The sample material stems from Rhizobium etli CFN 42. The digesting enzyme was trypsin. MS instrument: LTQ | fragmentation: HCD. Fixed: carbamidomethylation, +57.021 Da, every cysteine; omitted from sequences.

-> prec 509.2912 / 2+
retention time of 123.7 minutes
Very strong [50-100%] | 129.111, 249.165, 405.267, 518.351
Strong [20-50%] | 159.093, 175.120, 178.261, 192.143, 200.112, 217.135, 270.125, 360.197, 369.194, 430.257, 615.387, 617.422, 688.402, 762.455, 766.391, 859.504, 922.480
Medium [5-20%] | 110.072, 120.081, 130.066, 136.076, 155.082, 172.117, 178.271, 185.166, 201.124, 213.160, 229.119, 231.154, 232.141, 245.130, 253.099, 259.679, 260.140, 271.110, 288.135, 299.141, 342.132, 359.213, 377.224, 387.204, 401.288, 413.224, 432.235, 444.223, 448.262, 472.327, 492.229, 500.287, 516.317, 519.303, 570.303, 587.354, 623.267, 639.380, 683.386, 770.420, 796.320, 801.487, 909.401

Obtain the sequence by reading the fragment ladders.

Precursor: m/z 509.2912; charge: 2+; neutral mass: 1016.568 Da.

y ions read from the C-terminal end; the starting point is water plus a proton (19.018):
y1 175.120: +156.102 = R
y3 401.288: +226.168 = perhaps L/I + L/I
y4 516.317: +115.029 = D
y5 615.387: +99.070 = V
y6 762.455: +147.068 = F
y7 859.504: +97.049 = P
How far from the last y ion to MH+? 158.07 = maybe A + S, or G + T; order not shown

That gives (158.07 Da)PFVD(226.168 Da)R; these steps do not settle the rest.

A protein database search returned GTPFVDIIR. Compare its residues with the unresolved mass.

158.07: GT, 158.069 by calculation
226.168: II, 226.168 by calculation
The peptide's calculated mass is 1016.565 Da.

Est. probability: 99%
Matched peaks: immonium F (120.081), y1 (175.120), y3 (401.288), y7^2 (430.257), precursor-H2O^2 (500.287), y4 (516.317), y5 (615.387), y6 (762.455), y7 (859.504)